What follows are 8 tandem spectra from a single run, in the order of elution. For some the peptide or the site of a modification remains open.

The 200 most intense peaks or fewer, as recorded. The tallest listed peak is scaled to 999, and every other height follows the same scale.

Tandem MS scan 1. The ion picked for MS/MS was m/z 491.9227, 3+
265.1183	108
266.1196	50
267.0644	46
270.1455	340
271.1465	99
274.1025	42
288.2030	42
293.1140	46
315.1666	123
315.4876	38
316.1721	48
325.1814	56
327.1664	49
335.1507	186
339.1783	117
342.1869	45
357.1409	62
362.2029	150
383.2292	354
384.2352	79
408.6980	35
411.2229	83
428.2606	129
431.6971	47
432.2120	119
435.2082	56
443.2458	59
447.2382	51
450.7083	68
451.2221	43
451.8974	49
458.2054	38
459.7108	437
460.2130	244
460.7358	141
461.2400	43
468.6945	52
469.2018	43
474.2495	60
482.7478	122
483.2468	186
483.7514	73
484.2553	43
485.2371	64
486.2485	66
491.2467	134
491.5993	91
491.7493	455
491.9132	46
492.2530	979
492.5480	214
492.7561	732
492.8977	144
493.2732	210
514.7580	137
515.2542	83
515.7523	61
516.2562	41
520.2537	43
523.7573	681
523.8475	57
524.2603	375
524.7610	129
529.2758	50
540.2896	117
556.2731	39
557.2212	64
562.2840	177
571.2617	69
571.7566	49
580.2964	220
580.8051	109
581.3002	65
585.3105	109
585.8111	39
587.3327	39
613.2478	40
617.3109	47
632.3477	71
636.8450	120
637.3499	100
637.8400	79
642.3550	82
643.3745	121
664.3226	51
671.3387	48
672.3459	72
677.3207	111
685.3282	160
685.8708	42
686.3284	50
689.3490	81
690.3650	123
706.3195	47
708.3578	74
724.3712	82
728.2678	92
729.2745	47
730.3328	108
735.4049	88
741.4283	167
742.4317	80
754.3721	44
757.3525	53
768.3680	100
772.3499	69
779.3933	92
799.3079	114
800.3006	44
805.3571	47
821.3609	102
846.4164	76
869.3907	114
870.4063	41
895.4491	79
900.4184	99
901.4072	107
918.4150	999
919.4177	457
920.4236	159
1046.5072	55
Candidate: SNIIKPGSDAEKSQ
Confidence: 99%
Next best: -
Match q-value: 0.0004
Assigned peaks:
362.20: y3 +KSQ
562.28: y5 +AE
821.36: y8 +GSD
918.42: y9 +P
459.71: y9²⁺
1046.51: y10 +K
523.76: y10²⁺
580.30: y11²⁺ +I
636.85: y12²⁺ +I
315.17: b3 +SNI
900.42: y9-H2O
450.71: y9-H2O²⁺
514.76: y10-H2O²⁺
411.22: b4-NH3
895.45: b9-NH3
486.25: precursor-NH3³⁺
274.10: internal SDA
357.14: internal PGSD
557.22: internal PGSDAE
316.17: b3 iso1
460.21: y9²⁺ iso1
524.26: y10²⁺ iso1
524.76: y10²⁺ iso2
637.35: y12²⁺ iso1
919.42: y9 iso1
920.42: y9 iso2

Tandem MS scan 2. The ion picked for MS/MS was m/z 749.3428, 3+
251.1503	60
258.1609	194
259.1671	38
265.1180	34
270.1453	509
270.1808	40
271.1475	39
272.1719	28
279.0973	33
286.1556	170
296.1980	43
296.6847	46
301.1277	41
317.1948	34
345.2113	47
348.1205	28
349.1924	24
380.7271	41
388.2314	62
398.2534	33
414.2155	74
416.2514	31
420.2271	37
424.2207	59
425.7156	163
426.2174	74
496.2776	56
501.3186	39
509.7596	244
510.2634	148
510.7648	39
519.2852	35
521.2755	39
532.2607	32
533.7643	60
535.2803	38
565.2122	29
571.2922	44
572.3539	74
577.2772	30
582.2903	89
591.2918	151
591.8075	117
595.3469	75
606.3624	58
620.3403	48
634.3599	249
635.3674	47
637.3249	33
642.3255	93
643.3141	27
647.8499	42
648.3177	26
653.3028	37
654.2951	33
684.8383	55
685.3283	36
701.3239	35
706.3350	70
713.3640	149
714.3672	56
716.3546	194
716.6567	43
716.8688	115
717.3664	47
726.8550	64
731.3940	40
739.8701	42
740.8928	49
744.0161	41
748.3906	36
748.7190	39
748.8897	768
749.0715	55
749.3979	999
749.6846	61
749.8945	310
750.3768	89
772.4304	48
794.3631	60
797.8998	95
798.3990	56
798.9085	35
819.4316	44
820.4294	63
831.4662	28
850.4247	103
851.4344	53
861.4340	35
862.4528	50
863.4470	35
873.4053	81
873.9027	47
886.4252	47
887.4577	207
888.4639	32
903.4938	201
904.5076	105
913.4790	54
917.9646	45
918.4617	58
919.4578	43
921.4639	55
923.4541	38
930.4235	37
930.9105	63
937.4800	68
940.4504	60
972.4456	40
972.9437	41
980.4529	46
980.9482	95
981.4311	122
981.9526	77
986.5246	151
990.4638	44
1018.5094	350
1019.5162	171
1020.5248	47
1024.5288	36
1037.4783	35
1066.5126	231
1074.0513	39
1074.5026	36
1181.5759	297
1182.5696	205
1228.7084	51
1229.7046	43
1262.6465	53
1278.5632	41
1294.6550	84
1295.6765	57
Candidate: VWTNC(triox)YHIYPAHAAFGGYK
Confidence: 90%
Next best: -
Assigned peaks:
424.22: y4
571.29: y5 +F
642.33: y6 +A
713.36: y7 +A
850.42: y8 +H
425.72: y8²⁺
921.46: y9 +A
1018.51: y10 +P
509.76: y10²⁺
1181.58: y11 +Y
591.29: y11²⁺
1294.66: y12 +I
716.35: y13²⁺ +H
797.90: y14²⁺ +Y
873.41: y15²⁺ +C(triox)
930.42: y16²⁺ +N
980.95: y17²⁺ +T
654.30: y17³⁺
286.16: b2 +VW
258.16: a2
414.22: internal YHI
565.21: internal C(triox)YHI
577.28: internal YHIY
259.17: a2 iso1
426.22: y8²⁺ iso1
510.26: y10²⁺ iso1
510.76: y10²⁺ iso2
714.37: y7 iso1
798.40: y14²⁺ iso1
851.43: y8 iso1
873.90: y15²⁺ iso1
1019.52: y10 iso1
1020.52: y10 iso2
1182.57: y11 iso1

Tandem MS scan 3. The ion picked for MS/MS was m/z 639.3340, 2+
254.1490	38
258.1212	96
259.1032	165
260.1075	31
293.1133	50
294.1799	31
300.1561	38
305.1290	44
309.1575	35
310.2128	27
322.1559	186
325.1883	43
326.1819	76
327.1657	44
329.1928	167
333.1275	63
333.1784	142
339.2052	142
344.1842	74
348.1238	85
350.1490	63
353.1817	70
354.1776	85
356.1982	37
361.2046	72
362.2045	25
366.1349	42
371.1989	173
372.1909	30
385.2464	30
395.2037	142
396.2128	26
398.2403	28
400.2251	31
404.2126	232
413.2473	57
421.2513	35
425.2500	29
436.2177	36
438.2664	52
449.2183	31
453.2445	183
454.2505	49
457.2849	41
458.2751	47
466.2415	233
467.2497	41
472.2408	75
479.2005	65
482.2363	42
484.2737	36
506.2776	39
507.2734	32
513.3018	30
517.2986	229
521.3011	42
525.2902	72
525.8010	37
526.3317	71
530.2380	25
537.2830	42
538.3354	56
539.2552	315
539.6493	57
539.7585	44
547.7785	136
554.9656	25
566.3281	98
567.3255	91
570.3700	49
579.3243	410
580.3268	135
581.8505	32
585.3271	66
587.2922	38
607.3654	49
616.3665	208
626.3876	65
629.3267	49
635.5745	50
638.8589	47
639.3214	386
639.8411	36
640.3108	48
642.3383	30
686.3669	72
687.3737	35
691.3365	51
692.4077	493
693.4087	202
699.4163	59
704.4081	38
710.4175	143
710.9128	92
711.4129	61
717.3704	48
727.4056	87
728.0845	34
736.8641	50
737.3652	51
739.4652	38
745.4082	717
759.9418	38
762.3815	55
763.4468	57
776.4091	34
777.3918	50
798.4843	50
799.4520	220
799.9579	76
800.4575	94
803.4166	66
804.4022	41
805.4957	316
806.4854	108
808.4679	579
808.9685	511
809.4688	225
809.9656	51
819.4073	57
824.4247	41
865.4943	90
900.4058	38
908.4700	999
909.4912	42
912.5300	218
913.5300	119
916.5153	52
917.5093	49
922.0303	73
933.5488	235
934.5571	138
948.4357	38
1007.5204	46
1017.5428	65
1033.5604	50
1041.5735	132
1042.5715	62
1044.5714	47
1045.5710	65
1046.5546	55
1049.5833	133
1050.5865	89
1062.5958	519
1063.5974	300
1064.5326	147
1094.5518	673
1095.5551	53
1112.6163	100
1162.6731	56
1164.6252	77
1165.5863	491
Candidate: KGQVLC(cam)IIEAM(ox)
Confidence: 65%
Next best: -
Assigned peaks:
366.13: y3 +EAM(ox)
413.25: b4
526.33: b5 +L
686.37: b6 +C(cam)
799.45: b7 +I
400.23: b7²⁺
912.53: b8 +I
1041.57: b9 +E
521.30: b9²⁺
1112.62: b10 +A
348.12: y3-H2O
687.37: b6 iso1
800.46: b7 iso1
913.53: b8 iso1
1042.57: b9 iso1

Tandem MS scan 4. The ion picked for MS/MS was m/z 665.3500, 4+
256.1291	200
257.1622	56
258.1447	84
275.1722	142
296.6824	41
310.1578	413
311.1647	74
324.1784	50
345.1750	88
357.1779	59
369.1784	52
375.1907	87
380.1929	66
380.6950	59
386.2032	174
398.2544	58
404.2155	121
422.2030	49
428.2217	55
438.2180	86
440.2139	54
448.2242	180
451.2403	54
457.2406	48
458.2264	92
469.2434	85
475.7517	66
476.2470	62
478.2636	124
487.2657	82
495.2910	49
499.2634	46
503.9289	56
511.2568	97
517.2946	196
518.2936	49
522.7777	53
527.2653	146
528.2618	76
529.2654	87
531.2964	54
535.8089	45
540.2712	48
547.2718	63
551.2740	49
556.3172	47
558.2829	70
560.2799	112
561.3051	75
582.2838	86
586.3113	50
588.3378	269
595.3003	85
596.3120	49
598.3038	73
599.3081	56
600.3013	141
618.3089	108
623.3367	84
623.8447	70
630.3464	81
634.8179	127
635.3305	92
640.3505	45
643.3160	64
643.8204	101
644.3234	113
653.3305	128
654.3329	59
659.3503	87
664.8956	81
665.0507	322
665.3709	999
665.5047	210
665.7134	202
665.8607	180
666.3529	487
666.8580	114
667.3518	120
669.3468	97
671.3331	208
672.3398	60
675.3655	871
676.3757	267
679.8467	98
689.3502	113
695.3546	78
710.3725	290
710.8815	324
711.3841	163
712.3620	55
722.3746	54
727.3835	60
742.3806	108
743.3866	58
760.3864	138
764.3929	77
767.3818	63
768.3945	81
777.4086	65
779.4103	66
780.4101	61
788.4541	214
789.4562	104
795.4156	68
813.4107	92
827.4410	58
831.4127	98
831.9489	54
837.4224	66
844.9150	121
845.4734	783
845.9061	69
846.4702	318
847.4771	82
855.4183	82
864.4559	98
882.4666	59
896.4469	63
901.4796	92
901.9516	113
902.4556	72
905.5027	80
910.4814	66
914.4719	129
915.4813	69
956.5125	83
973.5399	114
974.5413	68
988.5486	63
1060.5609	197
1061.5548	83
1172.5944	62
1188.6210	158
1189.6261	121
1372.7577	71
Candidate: TTATTAAAAATK(bio)ALGASQGLSALEQK
Confidence: 90%
Next best: -
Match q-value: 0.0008
Assigned peaks:
275.17: y2 +QK
404.22: y3 +E
517.29: y4 +L
588.34: y5 +A
675.37: y6 +S
788.45: y7 +L
845.47: y8 +G
973.54: y9 +Q
487.27: y9²⁺
1060.56: y10 +S
1188.62: y12 +GA
1372.76: y14 +AL
914.47: y16²⁺ +TK(bio)
375.19: b4
547.27: b6 +TA
618.31: b7 +A
689.35: b8 +A
760.39: b9 +A
831.41: b10 +A
643.82: b12²⁺ +TK(bio)
764.39: b15²⁺ +ALG
257.16: y2-H2O
258.14: y2-NH3
386.20: y3-H2O
956.51: y9-NH3
478.26: y9-H2O²⁺
586.31: y12-NH3²⁺
256.13: b3-H2O
357.18: b4-H2O
458.23: b5-H2O
529.27: b6-H2O
600.30: b7-H2O
671.33: b8-H2O
742.38: b9-H2O
813.41: b10-H2O
634.82: b12-H2O²⁺
727.38: b14-NH3²⁺
345.18: internal ATTA
527.27: internal ATK(bio)
598.30: internal AATK(bio)
640.35: internal TK(bio)AL
518.29: y4 iso1
599.31: internal AATK(bio) iso1
644.32: b12²⁺ iso1
672.34: b8-H2O iso1
743.39: b9-H2O iso1
789.46: y7 iso1
846.47: y8 iso1
847.48: y8 iso2
974.54: y9 iso1
1061.55: y10 iso1
1189.63: y12 iso1

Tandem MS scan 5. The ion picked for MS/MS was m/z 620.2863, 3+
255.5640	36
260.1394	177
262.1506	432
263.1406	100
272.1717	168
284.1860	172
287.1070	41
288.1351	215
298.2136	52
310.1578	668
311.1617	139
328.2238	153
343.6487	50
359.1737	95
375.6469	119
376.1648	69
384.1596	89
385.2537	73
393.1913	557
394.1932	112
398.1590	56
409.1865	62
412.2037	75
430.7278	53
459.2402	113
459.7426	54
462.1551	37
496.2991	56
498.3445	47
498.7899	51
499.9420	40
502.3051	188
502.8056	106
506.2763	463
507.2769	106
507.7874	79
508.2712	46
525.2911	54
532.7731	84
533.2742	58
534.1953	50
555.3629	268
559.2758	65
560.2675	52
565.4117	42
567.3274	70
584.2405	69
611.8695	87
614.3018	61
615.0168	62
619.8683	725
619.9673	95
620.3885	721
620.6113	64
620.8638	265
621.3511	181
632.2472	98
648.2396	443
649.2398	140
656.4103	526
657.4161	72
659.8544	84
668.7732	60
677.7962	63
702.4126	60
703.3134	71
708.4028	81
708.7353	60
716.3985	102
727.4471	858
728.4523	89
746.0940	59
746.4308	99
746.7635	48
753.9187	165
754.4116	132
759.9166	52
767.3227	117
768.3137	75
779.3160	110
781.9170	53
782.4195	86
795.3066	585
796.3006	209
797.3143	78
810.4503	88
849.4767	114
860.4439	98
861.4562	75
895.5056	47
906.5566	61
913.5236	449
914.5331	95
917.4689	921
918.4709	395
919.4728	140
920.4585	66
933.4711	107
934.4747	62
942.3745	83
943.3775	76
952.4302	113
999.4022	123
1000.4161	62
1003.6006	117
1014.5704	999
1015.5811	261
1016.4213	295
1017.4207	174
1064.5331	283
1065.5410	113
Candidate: M(ox)RDDNFFGK(bio)LMSR
Confidence: 90%
Next best: -
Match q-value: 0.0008
Assigned peaks:
262.15: y2 +SR
393.19: y3 +M
506.28: y4 +L
860.44: y5 +K(bio)
430.73: y5²⁺
917.47: y6 +G
459.24: y6²⁺
1064.53: y7 +F
532.77: y7²⁺
534.20: b4
648.24: b5 +N
795.31: b6 +F
398.16: b6²⁺
942.37: b7 +F
999.40: b8 +G
376.16: y3-NH3
584.24: b5-CH4SO
668.77: b9-NH3²⁺
409.19: internal NFF
394.19: y3 iso1
459.74: y6²⁺ iso1
507.28: y4 iso1
533.27: y7²⁺ iso1
649.24: b5 iso1
918.47: y6 iso1
919.47: y6 iso2
943.38: b7 iso1
1065.54: y7 iso1

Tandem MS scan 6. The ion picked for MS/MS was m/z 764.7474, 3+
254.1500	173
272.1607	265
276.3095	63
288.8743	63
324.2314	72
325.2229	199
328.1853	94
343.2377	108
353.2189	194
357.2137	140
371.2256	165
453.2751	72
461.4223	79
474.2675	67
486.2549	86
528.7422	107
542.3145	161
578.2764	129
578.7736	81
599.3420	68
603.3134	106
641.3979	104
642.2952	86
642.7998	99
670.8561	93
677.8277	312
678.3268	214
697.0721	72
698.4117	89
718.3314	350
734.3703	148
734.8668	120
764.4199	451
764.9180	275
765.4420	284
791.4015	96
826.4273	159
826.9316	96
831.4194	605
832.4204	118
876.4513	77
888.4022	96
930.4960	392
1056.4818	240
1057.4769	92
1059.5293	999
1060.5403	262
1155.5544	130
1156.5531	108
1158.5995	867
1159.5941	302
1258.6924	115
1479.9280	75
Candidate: GVTHYEGSGPAVQALLAVPILEA
Confidence: 90%
Next best: -
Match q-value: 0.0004
Assigned peaks:
542.31: y5
641.40: y6 +V
888.40: b9
1056.48: b11 +PA
528.74: b11²⁺
1155.55: b12 +V
578.28: b12²⁺
642.30: b13²⁺ +Q
677.83: b14²⁺ +A
734.37: b15²⁺ +L
826.43: b17²⁺ +LA
324.23: internal PIL
453.28: internal PILE
578.77: b12²⁺ iso1
642.80: b13²⁺ iso1
678.33: b14²⁺ iso1
734.87: b15²⁺ iso1
826.93: b17²⁺ iso1
1057.48: b11 iso1
1156.55: b12 iso1

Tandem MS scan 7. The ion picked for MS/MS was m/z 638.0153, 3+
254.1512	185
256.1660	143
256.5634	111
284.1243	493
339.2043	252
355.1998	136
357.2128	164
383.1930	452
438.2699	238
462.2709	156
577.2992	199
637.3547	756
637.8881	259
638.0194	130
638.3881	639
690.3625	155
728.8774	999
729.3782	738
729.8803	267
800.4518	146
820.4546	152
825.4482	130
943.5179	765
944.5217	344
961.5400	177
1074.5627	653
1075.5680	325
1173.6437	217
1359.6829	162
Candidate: ALATVPGEVMGT(-h2o)LLDVTSR
Confidence: 80%
Next best: -
Assigned peaks:
462.27: y4
577.30: y5 +D
943.52: y9
1074.56: y10 +M
1173.64: y11 +V
1359.68: y13 +GE
728.88: y14²⁺ +P
256.17: b3 +ALA
357.21: b4 +T
339.20: b4-H2O
438.27: b5-H2O
820.45: b9-H2O
254.15: internal VPG
284.12: internal PGE
355.20: internal TVPG
383.19: internal VPGE
729.38: y14²⁺ iso1
729.88: y14²⁺ iso2
944.52: y9 iso1
1075.57: y10 iso1

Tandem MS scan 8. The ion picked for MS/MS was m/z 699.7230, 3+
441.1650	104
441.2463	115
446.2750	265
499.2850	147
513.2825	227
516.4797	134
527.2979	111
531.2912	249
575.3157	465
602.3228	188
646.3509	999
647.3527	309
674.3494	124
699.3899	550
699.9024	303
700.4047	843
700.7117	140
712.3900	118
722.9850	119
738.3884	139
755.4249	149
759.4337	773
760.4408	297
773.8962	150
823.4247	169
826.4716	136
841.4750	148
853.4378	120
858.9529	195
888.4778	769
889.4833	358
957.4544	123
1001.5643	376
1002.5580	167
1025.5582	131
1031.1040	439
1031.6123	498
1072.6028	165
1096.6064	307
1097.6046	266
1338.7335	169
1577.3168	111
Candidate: VKEIEGAVQAALEIAETGLR
Confidence: 90%
Next best: -
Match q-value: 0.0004
Assigned peaks:
446.28: y4
575.32: y5 +E
646.35: y6 +A
759.43: y7 +I
888.48: y8 +E
1001.56: y9 +L
1072.60: y10 +A
826.47: b8
1025.56: b10 +QA
513.28: b10²⁺
1096.61: b11 +A
1338.73: b13 +LE
712.39: y14-H2O²⁺
647.35: y6 iso1
760.44: y7 iso1
889.48: y8 iso1
1097.60: b11 iso1

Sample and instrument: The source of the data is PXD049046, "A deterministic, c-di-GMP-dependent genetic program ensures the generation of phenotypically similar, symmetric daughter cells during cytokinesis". Sample source (organism): Myxococcus xanthus. Sample details: material: cells; treatment: biotin 100 µM and cephalexin 35 µg/ml; time: 4 h; medium: 1% CTT liquid medium; extract: streptavidin enrichment of biotinylated proteins, on-bead tryptic digest. Protein cleavage by trypsin. Fragment spectra were generated by HCD and measured on Orbitrap Exploris 480.